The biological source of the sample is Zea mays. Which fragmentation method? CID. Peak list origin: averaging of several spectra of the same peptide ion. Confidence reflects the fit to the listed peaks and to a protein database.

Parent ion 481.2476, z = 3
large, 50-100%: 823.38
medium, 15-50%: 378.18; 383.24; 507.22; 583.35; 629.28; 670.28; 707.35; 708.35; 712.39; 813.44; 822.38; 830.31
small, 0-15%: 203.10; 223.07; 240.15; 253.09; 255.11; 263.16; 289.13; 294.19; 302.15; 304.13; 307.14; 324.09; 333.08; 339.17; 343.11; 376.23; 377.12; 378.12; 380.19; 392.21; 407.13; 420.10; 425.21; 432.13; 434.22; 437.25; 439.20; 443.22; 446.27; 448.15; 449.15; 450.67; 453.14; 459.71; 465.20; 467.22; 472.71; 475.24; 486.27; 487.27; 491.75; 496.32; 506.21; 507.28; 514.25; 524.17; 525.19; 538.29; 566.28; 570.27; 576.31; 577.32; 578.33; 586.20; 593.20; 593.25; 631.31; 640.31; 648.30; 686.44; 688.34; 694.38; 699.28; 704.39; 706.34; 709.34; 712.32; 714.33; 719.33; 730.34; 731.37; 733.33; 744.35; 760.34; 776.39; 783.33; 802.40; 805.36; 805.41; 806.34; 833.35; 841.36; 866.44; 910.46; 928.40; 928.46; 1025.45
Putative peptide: KGDAAADTESLHVK
Confidence: 0.99
PTMs: none | Chemical formula: C60H100N18O23 | Protein: Fructose-bisphosphate aldolase, cytoplasmic isozyme (P08440) | Species: Zea mays | Order taken from the database: K1-A5, H12-V13
Peak labels: 383.24 y3+, 496.32 y4+, 583.35 y5+, 712.39 y6+, 813.44 y7+, 928.46 y8+, 443.22 b5+, 514.25 b6+, 629.28 b7+, 730.34 b8+, 648.30 b13++, 694.38 y6-H2O+, 910.46 y8-H2O+, 425.21 b5-H2O+, 712.32 b8-H2O+, 841.36 b9-H2O+, 928.40 b10-H2O+, 465.20 b10-NH3++, 486.27 a6+, 475.24 precursor-H2O+++, 437.25 SLHV internal, 467.22 ESLH internal